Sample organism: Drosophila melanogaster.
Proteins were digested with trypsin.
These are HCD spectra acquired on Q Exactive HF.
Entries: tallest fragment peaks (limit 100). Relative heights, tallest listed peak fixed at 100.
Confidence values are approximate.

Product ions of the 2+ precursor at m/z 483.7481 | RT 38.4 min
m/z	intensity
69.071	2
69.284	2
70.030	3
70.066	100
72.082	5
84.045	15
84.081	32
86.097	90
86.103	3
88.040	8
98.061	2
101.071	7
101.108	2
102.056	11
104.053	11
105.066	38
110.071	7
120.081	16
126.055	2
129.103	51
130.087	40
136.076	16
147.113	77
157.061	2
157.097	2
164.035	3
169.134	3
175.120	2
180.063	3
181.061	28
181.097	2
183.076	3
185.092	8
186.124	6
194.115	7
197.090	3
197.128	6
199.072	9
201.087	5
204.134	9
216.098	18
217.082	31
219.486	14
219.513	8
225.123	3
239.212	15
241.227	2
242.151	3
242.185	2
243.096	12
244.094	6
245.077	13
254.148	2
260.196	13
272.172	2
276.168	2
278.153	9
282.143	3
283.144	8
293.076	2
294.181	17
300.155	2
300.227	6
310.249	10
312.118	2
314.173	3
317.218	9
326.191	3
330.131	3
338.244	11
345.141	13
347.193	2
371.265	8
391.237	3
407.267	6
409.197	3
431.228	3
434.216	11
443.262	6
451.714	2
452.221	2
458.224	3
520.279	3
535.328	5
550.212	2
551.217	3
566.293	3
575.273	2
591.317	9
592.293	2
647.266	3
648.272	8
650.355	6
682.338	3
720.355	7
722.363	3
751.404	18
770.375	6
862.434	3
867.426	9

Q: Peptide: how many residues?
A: Its length is 8 residues.

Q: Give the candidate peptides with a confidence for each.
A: {"SQTDQLFK": "99%"}

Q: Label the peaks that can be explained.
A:
86.10: imm L/I
147.11: y1
129.10: y1-H2O
130.09: y1-NH3
84.08: imm K-NH3
216.10: b2
751.40: y6
294.18: y2
120.08: imm F
84.05: imm Q-NH3
345.14: internal QTD
199.07: b2-NH3
88.04: imm D
101.07: imm Q
650.36: y5
407.27: y3
535.33: y4
458.22: internal TDQL
431.23: y7-H2O++
862.43: y7-NH3
101.11: imm K

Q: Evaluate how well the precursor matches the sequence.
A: A theoretical m/z of 483.7482 puts the error at -0.2 ppm.

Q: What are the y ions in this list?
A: y1, y2, y3, y4, y5 and y6.